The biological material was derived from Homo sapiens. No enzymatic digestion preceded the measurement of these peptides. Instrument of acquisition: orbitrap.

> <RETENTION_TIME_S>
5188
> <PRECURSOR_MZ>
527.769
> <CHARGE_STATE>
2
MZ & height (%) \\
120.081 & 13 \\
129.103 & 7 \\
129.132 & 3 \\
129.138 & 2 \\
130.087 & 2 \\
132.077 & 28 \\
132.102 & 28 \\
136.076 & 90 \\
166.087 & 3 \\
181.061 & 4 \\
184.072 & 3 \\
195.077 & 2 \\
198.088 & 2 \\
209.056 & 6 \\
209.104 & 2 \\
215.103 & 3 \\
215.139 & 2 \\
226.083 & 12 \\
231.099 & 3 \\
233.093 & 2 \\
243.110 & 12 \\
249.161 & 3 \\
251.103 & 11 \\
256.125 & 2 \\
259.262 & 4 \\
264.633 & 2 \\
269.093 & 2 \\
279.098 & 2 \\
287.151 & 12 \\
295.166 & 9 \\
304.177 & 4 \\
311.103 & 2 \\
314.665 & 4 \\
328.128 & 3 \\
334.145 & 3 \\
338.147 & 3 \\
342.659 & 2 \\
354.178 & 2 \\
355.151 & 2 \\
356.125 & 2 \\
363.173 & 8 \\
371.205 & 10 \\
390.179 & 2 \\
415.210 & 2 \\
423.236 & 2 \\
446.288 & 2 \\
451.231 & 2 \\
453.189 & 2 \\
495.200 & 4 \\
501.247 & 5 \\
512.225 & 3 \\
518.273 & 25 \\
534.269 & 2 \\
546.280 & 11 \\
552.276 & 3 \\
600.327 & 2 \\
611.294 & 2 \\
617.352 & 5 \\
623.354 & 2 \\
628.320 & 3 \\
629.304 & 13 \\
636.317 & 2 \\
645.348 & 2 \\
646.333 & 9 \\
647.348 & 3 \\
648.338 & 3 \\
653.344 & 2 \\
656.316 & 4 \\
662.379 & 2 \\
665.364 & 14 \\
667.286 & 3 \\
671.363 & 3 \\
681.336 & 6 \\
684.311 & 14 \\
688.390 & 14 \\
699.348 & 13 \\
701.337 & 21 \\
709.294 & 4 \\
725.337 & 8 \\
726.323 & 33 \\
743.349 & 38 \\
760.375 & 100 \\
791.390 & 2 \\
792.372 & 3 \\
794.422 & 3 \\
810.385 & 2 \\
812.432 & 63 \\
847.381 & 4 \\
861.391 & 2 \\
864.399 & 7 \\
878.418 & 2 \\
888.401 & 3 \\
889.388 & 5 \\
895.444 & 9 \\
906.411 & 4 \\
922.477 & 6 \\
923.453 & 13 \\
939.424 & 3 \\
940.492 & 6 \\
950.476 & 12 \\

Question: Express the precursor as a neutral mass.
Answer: Result 1053.523 Da; calc: (m/z − 1.00728) × 2.

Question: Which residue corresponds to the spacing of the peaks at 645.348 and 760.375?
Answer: The separation is 115.027, consistent with aspartate (D) at residue mass 115.027.

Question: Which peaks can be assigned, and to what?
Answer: {"120.081": "F immonium", "132.102": "y1", "136.076": "Y immonium", "215.103": "internal VD", "226.083": "b2-NH3", "243.110": "b2", "251.103": "internal DY-CO", "279.098": "internal DY", "295.166": "y2", "304.177": "internal FR", "314.665": "b5-NH3²⁺", "371.205": "internal RVD", "390.179": "b3", "518.273": "internal FRVD", "534.269": "internal RVDY", "546.280": "b4", "617.352": "a5", "628.320": "b5-NH3", "645.348": "b5", "647.348": "y5-H2O", "648.338": "y5-NH3", "665.364": "y5", "743.349": "b6-NH3", "760.375": "b6", "794.422": "y6-H2O", "812.432": "y6", "906.411": "b7-NH3", "922.477": "y7-H2O", "940.492": "y7"}

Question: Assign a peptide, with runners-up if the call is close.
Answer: NQFRVDYI
P(correct): 0.99
Close rivals: -